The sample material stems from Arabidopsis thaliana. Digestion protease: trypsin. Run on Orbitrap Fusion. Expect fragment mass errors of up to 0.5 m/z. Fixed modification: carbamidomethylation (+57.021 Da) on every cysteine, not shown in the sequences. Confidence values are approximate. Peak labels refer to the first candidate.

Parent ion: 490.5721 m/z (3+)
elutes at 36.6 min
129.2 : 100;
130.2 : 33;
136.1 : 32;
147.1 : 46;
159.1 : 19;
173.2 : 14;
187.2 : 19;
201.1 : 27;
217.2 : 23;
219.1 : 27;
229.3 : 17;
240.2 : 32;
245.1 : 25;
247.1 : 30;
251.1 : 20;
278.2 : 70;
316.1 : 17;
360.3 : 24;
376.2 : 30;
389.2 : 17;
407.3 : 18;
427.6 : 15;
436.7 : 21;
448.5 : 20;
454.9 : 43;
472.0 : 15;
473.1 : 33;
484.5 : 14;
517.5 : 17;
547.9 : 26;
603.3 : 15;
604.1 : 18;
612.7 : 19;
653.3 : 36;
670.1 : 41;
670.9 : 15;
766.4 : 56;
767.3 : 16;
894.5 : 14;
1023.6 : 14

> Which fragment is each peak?
  129.2 y1-H2O
  147.1 y1
  219.1 a2
  247.1 b2
  278.2 y2
  376.2 b3
  389.2 y3-H2O
  407.3 y3
  547.9 y9^2
  603.3 y10-H2O^2
  612.7 y10^2
  653.3 y5
  670.1 y11^2
  766.4 y6
  767.3 y6 isotope
  894.5 y7
  1023.6 y8

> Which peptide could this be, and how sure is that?
1. MDEAEKLFVEMK 0.99

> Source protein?
Large ribosomal subunit protein mL102 (rPPR5) (At2g37230, Q9ZUU3), residues 306 to 317; it is shared, with other genes numbering 2.

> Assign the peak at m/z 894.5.
That's y7 at m/z 894.5, in other words the last 7 residues (KLFVEMK), charge 1+.

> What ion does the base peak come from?
Assignment for m/z 129.2: y1-H2O, i.e. the last residue (K), charge 1+ after loss of water.

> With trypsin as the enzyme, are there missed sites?
Missed sites: 1, after K6.